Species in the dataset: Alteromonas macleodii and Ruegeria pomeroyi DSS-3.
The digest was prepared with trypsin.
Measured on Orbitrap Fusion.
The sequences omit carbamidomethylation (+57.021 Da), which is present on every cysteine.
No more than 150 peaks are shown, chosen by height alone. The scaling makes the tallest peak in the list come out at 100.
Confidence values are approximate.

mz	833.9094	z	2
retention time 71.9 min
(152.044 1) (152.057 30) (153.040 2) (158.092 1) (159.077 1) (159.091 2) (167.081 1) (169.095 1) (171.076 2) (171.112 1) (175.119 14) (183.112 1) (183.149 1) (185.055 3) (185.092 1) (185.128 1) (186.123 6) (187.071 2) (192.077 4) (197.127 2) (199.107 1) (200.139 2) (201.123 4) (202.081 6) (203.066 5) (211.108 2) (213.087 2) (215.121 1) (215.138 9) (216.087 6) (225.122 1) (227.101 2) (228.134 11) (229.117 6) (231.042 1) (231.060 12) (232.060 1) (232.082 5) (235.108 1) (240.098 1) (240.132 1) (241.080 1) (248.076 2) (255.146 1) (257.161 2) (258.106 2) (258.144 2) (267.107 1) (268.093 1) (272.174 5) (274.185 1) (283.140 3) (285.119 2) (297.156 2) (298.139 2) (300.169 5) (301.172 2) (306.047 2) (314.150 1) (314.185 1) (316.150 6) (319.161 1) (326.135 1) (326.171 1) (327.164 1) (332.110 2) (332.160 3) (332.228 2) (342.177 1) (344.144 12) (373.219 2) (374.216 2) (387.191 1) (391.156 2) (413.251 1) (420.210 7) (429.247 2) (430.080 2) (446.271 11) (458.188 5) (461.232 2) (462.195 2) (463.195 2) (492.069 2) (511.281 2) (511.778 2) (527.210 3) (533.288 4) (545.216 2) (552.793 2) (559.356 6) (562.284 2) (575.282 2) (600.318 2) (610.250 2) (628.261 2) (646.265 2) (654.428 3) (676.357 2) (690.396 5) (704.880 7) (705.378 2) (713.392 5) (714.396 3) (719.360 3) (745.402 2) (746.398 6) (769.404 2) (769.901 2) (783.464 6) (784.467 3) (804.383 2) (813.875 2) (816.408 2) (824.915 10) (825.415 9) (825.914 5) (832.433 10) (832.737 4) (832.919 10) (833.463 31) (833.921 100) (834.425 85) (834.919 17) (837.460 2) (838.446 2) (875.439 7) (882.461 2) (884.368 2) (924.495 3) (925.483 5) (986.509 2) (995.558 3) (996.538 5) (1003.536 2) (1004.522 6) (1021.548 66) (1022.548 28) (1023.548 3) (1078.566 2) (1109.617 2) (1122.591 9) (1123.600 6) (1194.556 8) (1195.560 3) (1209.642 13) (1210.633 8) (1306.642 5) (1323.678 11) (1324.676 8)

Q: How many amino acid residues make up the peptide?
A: It contains 15 residues.

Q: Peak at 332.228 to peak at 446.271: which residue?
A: The residue matching the gap of 114.043 is asparagine (N), residue mass 114.043.

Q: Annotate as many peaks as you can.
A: internal PS-H2O 167.081, internal TP-CO 171.112, internal PS 185.092, internal GK 186.123, internal TP 199.107, internal IN-CO 200.139, internal DI-CO 201.123, internal NS 202.081, a2 203.066, internal IN 228.134, internal DI 229.117, b2 231.060, internal SF 235.108, internal PSF-H2O 314.150, a3 316.150, b3-H2O 326.135, internal PSF 332.160, y3 332.228, b3 344.144, internal INGK 413.251, y4-NH3 429.247, y4 446.271, b4 458.188, y9 2+ 511.281, b5-H2O 527.210, b5 545.216, y10-H2O 2+ 552.793, y5 559.356, b6-H2O 628.261, b6 646.265, y6 690.396, precursor-H2O 2+ 824.915, precursor-H2O 2+ isotope 825.415, precursor-H2O 2+ 2nd isotope 825.914, y7 837.460, y8 924.495, y9-H2O 1003.536, y9-NH3 1004.522, y9 1021.548, y9 isotope 1022.548, y9 2nd isotope 1023.548, y10 1122.591, y10 isotope 1123.600, y11 1209.642, y12-NH3 1306.642, y12 1323.678, y12 isotope 1324.676

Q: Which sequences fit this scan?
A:
1. DDINSTPSFMINGKK [confident, 99%]

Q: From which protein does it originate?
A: Thiol:disulfide interchange protein, DsbA family (SPO3446, Q5LMW6, Ruegeria pomeroyi), residues 189 to 203.

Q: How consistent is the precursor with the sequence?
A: A theoretical m/z of 833.9089 puts the error at +0.6 ppm.